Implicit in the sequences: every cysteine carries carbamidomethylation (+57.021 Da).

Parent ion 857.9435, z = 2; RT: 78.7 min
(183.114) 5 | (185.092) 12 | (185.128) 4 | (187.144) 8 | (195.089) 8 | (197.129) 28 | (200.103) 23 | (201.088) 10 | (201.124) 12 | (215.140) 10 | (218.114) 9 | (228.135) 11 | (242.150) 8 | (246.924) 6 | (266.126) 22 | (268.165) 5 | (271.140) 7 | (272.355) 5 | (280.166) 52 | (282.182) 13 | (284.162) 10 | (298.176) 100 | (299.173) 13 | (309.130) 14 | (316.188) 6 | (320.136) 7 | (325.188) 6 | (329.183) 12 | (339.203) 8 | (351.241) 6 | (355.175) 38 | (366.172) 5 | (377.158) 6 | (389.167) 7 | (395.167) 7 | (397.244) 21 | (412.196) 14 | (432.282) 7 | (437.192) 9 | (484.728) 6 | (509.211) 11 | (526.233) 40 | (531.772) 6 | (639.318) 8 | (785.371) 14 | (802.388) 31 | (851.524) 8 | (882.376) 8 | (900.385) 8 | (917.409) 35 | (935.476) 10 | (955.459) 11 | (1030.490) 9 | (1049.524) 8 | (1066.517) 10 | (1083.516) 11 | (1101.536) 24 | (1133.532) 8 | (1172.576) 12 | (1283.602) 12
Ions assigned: {"y2 +QA": 218.114, "y3 +H": 355.175, "y4 +G": 412.196, "y5 +N": 526.233, "y6 +I": 639.318, "y7 +Y": 802.388, "y8 +D": 917.409, "y9 +I": 1030.490, "y10 +A": 1101.536, "y11 +A": 1172.576, "b2 +IT": 215.140, "b3 +T": 316.188, "y2-H2O": 200.103, "y2-NH3": 201.088, "y4-NH3": 395.167, "y5-NH3": 509.211, "y7-NH3": 785.371, "y8-NH3": 900.385, "y10-H2O": 1083.516, "y12-NH3": 1283.602, "b2-H2O": 197.129, "b3-H2O": 298.176, "b4-H2O": 397.244, "a2": 187.144, "int. TV-H2O": 183.114, "int. AI": 185.128, "int. GH": 195.089, "int. TV": 201.124, "int. VQ": 228.135, "int. HQ": 266.126, "int. QAA": 271.140, "int. VQA": 299.173, "int. NGH": 309.130, "int. TVQ": 329.183, "int. NGHQ": 437.192}
Leading candidate: ITTVQAAIDYINGHQA
Probability: 0.99
Runners-up: none in contention
Mass error: +2.2 ppm | Intensity explained: 72% | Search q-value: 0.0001

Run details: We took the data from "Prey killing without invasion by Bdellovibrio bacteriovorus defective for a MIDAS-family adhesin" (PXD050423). Sample conditions: organism: Escherichia coli prey with Bdellovibrio bacteriovorus predator; strain: B. bacteriovorus HD100 Δbd0875 on E. coli S17-1; material: empty bdelloplasts enriched by Percoll gradient; genotype: predator deletion of bd0875 (MIDAS adhesin). The enzyme used for digestion was trypsin. MS2 spectra: HCD, acquired on Q Exactive.